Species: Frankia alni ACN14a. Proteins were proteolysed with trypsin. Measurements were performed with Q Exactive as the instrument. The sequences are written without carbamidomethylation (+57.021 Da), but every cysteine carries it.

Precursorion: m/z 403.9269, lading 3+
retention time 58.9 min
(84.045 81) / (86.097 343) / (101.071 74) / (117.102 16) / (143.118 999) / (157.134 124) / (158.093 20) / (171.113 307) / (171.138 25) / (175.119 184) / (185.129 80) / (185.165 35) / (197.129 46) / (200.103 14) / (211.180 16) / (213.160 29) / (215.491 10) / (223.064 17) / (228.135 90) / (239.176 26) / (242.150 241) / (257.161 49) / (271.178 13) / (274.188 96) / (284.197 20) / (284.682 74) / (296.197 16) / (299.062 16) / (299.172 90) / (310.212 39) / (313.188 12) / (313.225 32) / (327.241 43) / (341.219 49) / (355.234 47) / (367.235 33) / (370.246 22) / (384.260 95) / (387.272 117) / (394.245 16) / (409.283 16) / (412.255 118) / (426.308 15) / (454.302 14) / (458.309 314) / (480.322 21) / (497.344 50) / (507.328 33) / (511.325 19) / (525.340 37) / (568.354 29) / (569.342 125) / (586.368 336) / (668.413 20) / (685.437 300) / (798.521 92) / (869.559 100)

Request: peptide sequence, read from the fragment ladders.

Charge 3+ and m/z 403.9269 put the neutral mass of the precursor at 1208.759 Da.

y fragments, read from the C-terminus, starting with one water and one proton (19.018):
y1 175.119: +156.101 = R
y2 274.188: +99.069 = V
y3 387.272: +113.084 = L/I
y4 458.309: +71.037 = A
y5 586.368: +128.059 = Q
y6 685.437: +99.069 = V
y7 798.521: +113.084 = L/I
y8 869.559: +71.038 = A
How far from the last y ion to MH+? 340.21 = an unresolved gap

With a proton (1.007) as the starting point, the b ladder from the N-terminus reads:
b2 171.113: +170.106 = possibly A + V, or G + L/I
b3 228.135: +57.022 = G
b4 341.219: +113.084 = L/I
b5 412.255: +71.036 = A
b6 525.340: +113.085 = L/I

The steps fix [gap 170.106]GLALVQALVR, where a mass stands for residues that they leave open. Read L as L or I.

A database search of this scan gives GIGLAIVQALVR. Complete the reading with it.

170.106 = GI (calculated 170.106)
Peptide mass: 1208.760 Da (calculated).

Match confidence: 99%
Assignments: 84.05 -> Q-NH3 immonium, 86.10 -> L/I immonium, 101.07 -> Q immonium, 143.12 -> a2, 157.13 -> int. LA-CO, 158.09 -> y1-NH3, 171.11 -> b2, 175.12 -> y1, 185.13 -> int. LA, 185.17 -> int. IV-CO, 200.10 -> int. QA, 213.16 -> int. IV, 228.14 -> b3, 242.15 -> int. GLA, 257.16 -> y2-NH3, 274.19 -> y2, 284.20 -> int. IGL, 299.17 -> int. VQA, 313.19 -> int. QAL, 313.23 -> a4, 341.22 -> b4, 355.23 -> int. IGLA, 370.25 -> y3-NH3, 384.26 -> a5, 387.27 -> y3, 394.25 -> b5-H2O, 412.26 -> b5, 458.31 -> y4, 497.34 -> a6, 507.33 -> b6-H2O, 525.34 -> b6, 569.34 -> y5-NH3, 586.37 -> y5, 668.41 -> y6-NH3, 685.44 -> y6, 798.52 -> y7, 869.56 -> y8